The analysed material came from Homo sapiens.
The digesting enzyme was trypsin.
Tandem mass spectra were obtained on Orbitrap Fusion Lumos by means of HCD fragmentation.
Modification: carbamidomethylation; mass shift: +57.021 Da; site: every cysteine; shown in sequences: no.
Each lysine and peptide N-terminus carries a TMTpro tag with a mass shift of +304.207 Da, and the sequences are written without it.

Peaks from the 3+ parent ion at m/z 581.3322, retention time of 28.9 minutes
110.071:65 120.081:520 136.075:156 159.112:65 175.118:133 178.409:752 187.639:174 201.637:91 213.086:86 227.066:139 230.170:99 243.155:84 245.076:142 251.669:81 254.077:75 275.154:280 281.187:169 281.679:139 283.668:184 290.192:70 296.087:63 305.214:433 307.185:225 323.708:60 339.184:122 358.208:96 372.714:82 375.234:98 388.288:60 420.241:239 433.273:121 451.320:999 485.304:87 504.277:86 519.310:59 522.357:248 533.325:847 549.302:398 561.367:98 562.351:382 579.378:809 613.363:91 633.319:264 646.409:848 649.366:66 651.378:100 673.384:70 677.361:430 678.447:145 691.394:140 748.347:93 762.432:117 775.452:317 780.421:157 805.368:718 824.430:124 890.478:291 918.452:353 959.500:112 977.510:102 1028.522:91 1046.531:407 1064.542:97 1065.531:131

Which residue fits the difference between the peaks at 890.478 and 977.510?
With a residue mass of 87.032, serine (S) matches the gap of 87.032.

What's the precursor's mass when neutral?
In daltons, 1740.975, from (m/z − 1.00728) × 3.

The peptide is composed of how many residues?
It contains 10 residues.

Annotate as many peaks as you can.
227.066 = internal ED-H2O, 245.076 = internal ED, 281.679 = y2-NH3++, 290.192 = y2++, 305.214 = intact tag, 420.241 = b1, 451.320 = y1, 533.325 = b2, 561.367 = y2-H2O, 562.351 = y2-NH3, 579.378 = y2, 646.409 = b3, 678.447 = y3, 775.452 = b4, 890.478 = b5, 959.500 = b6-H2O, 977.510 = b6, 1046.531 = b7-H2O, 1064.542 = b7

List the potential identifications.
- DLIEDSSVQK [99%]

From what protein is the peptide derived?
La-related protein 4 (LARP4, Q71RC2), residues 563 to 572.

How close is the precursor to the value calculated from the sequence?
The mass error is -0.4 ppm, as the calculated m/z is 581.3324.

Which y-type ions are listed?
y1, y2 and y3.

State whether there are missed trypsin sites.
No missed cleavages.